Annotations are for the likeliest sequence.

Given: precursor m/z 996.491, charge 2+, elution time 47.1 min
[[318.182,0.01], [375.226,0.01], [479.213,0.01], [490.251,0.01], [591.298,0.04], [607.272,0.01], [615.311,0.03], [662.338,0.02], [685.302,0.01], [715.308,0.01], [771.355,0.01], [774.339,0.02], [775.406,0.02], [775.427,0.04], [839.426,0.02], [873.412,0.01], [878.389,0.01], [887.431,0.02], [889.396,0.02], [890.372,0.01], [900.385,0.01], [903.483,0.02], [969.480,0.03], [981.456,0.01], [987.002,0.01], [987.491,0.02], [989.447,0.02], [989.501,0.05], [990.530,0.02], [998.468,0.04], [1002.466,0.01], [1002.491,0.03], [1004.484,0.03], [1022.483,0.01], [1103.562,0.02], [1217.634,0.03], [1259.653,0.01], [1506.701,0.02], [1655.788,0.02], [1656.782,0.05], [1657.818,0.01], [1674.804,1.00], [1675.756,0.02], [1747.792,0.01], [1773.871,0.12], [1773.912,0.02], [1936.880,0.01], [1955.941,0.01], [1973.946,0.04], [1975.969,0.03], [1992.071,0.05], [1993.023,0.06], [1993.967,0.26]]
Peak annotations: 375.226 is y3 | 490.251 is y4 | 591.298 is y5 | 662.338 is y6 | 775.427 is y7 | 903.483 is y8 | 990.530 is y9 | 1217.634 is y11 | 1506.701 is y13 | 1674.804 is y15 | 1773.871 is y16 | 887.431 is y16^2 | 318.182 is b3 | 615.311 is b6 | 889.396 is b8 | 1002.466 is b9 | 1656.782 is y15-H2O | 987.491 is precursor-H2O^2 | 685.302 is internal PAEC[+57.0215]NL
Top candidate: FAVPAEC[+57.0215]NLSQLATDEVK - 99%
Modified residues: carbamidomethylation on C7
Bond coverage: 13 of 17
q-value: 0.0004
From protein: T9SS C-terminal target domain-containing protein (D1632_13320, A0A3M7L755)
Protein positions: 765-782
Protein's organism: Chryseobacterium nematophagum
Observed mass: 1990.967 Da
Cleavage: one end was not made by the enzyme
Order not fixed by the main ion series: F1-A2, P4-A5, E16-K18

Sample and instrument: Sample: Chryseobacterium nematophagum. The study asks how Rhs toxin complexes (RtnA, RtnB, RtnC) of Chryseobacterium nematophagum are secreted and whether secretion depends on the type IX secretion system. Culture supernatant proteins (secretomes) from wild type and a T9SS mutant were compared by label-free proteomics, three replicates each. Digestion enzyme: trypsin. The mass spectrometer was timsTOF HT.